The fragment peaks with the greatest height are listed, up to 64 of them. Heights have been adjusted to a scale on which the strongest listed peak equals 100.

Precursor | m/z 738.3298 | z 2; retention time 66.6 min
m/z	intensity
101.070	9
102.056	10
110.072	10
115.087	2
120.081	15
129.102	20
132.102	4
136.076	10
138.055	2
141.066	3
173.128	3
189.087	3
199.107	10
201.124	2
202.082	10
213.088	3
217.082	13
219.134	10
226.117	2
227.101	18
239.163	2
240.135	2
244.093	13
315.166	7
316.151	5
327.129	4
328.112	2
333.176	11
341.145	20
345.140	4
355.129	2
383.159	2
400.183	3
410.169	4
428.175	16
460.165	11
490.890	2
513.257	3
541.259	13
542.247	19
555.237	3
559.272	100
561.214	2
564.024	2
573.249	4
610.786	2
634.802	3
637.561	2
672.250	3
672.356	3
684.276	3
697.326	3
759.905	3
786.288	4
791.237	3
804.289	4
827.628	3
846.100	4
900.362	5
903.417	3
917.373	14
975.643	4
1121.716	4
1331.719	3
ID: SEQDTENIPENSL - confident, 99%
Explained intensity: 68%
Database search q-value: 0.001
Source protein: Secretin (Sct, Q08535)
Location: 62-74
Protein's organism: Mus musculus
Fragment assignments:
  559.272 y5
  341.145 PEN internal
  542.247 y5-NH3
  227.101 PE internal
  428.175 PENS internal
  217.082 b2
  244.093 QD internal
  541.259 y5-H2O
  460.165 b4
  333.176 y3
  219.134 y2
  202.082 NS internal
  199.107 PE-CO internal
  102.056 imm(E)
  101.070 imm(Q)
  315.166 y3-H2O
  900.362 b8-NH3
  316.151 y3-NH3
  786.288 b7-H2O
  345.140 b3
  327.129 b3-H2O
  132.102 y1
  672.356 y6
  672.250 b6-H2O
  189.087 a2
  201.124 y2-H2O
  561.214 b5
  328.112 b3-NH3

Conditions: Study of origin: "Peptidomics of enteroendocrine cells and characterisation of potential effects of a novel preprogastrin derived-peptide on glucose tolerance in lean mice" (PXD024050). Sample organism: Mus musculus. The analysis was done without digesting the sample with a protease. Instrument used: Q Exactive.